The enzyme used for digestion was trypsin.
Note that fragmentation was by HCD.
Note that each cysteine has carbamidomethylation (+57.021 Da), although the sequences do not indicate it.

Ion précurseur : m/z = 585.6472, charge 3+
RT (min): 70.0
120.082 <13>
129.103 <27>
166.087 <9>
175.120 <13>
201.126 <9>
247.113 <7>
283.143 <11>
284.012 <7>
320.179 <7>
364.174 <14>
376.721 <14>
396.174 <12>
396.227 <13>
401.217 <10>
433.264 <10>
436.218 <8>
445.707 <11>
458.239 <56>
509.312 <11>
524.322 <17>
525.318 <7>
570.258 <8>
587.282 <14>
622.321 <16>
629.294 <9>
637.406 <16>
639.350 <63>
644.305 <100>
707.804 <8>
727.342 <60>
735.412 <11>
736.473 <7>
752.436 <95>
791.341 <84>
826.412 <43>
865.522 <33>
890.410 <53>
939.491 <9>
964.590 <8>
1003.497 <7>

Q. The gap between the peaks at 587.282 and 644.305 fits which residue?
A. The gap amounts to 57.023; the matching residue is glycine (G) at residue mass 57.021.

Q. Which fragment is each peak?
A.
  175.12 y1
  401.22 y3
  458.24 y4
  587.28 y5
  644.31 y6
  791.34 y7
  396.17 y7^2
  890.41 y8
  445.71 y8^2
  1003.50 y9
  639.35 b6
  320.18 b6^2
  752.44 b7
  376.72 b7^2
  865.52 b8
  433.26 b8^2
  964.59 b9
  570.26 y5-NH3
  727.34 y7-CH4SO
  364.17 y7-CH4SO^2
  826.41 y8-CH4SO
  939.49 y9-CH4SO
  622.32 b6-NH3
  735.41 b7-NH3
  201.13 a2
  247.11 VM[+15.9949] internal
  283.14 PAN internal
  396.23 PANI internal
  509.31 PANIL internal

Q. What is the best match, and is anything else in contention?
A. DLKPANILVM[+15.9949]GEGPER (high, 99%)

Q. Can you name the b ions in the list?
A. b6, b7, b8 and b9.